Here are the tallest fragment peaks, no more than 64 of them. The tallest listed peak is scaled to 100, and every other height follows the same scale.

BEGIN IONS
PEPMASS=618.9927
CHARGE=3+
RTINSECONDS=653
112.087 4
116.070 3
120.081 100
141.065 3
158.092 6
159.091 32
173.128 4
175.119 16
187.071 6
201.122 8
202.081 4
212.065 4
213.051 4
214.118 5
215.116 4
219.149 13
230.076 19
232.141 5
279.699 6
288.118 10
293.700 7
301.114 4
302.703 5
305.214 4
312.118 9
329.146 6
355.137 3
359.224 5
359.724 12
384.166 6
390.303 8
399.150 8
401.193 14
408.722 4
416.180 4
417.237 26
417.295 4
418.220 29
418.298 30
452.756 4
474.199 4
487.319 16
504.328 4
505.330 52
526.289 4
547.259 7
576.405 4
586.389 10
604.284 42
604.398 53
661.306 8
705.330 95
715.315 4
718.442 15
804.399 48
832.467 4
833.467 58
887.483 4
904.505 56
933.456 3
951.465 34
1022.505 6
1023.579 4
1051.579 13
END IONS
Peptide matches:
1. [+304.2071]-LSVNDAFVTGEWGR (99%)
Modifications: a TMTpro tag on the N-terminus | Molecular formula: C77[13C]7H128N20[15N]2O25 | Calculated mass: 1853.9597 Da | Precursor mass error: -1.8 ppm | Backbone bonds with an ion: 13 of 13 | Species: Homo sapiens | Specificity: one end was not made by the enzyme | Order not fixed by the main ion series: none
Ions assigned:
immonium R-NH3	112.087
immonium F	120.081
y1-NH3	158.092
immonium W	159.091
internal VT-CO	173.128
y1	175.119
internal DA	187.071
internal VT	201.122
internal ND-CO	202.081
internal VN	214.118
y2-NH3	215.116
internal ND	230.076
y2	232.141
internal TGE	288.118
internal NDA	301.114
intact tag	305.214
internal VND	329.146
a1	390.303
y3-NH3	401.193
internal SVND	416.180
y3	418.220
b1	418.298
internal TGEW	474.199
b2-H2O	487.319
b2	505.330
y4	547.259
a3	576.405
b3-H2O	586.389
y5	604.284
b3	604.398
y6	705.330
b4	718.442
y7	804.399
b5	833.467
b6-NH3	887.483
b6	904.505
y8-H2O	933.456
y8	951.465
y9	1022.505
a7	1023.579
b7	1051.579

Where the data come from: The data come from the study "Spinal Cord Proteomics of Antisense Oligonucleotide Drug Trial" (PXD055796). The analysed material came from Homo sapiens. Recorded for this sample: run type: fraction series; material: spinal cord tissue; extract: high-pH reversed-phase peptide fraction; fraction: 87. Proteins were digested with trypsin. Mass spectrometer Orbitrap Astral, fragmentation HCD.